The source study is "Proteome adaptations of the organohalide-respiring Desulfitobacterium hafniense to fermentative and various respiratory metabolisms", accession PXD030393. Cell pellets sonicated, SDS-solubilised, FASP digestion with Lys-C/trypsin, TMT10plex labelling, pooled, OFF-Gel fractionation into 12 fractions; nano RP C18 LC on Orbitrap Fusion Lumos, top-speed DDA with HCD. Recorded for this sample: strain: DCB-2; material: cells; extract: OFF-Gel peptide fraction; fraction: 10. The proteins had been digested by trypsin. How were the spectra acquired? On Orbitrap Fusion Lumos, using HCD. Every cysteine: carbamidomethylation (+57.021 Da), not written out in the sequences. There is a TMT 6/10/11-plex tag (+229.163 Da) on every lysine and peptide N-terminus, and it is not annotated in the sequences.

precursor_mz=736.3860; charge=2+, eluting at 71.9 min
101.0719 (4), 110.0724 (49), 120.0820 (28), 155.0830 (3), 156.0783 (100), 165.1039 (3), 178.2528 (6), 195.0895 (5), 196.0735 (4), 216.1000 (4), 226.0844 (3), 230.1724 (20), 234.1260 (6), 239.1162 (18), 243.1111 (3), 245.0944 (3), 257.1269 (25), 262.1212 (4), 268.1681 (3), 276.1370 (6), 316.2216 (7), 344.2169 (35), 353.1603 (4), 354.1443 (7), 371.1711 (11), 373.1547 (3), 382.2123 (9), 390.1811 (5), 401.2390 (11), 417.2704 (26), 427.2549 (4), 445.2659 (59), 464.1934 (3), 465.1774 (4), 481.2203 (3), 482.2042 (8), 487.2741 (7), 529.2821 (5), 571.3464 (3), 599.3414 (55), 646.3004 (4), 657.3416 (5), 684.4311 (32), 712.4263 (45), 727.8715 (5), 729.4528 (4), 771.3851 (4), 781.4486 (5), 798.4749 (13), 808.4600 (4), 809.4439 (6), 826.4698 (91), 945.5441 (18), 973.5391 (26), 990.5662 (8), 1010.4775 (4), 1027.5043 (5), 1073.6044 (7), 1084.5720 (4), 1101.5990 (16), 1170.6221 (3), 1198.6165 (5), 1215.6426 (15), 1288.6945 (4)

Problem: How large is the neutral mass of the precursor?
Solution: By the relation M = (m/z − 1.00728) × 2, M is 1470.757 Da.

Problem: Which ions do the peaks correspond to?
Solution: 156.0783: y_1 +H; 257.1269: y_2 +T; 371.1711: y_3 +N; 646.3004: y_5 +FQ; 1027.5043: y_9; 344.2169: b_1 +N; 445.2659: b_2 +T; 599.3414: b_4 +PG; 712.4263: b_5 +L; 826.4698: b_6 +N; 973.5391: b_7 +F; 1101.5990: b_8 +Q; 1215.6426: b_9 +N; 239.1162: y_2-H2O; 353.1603: y_3-H2O; 354.1443: y_3-NH3; 481.2203: y_4-H2O; 482.2042: y_4-NH3; 1010.4775: y_9-NH3; 427.2549: b_2-H2O; 808.4600: b_6-H2O; 809.4439: b_6-NH3; 1084.5720: b_8-NH3; 1198.6165: b_9-NH3; 316.2216: a_1; 417.2704: a_2; 571.3464: a_4; 684.4311: a_5; 798.4749: a_6; 945.5441: a_7; 1073.6044: a_8; 727.8715: precursor-NH3++; 155.0830: int. PG; 216.1000: int. NT; 234.1260: int. NF-CO; 243.1111: int. QN; 262.1212: int. NF; 268.1681: int. PGL; 276.1370: int. FQ; 382.2123: int. PGLN; 390.1811: int. NFQ; 529.2821: int. PGLNF; 657.3416: int. PGLNFQ; 101.0719: imm. Q; 110.0724: imm. H; 120.0820: imm. F; 230.1724: cleaved tag

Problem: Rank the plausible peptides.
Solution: NTPGLNFQNTH
ID confidence: very strong, 99%

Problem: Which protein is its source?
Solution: CBS domain containing protein (Dhaf_3340, B8G2K8), residues 61 to 71.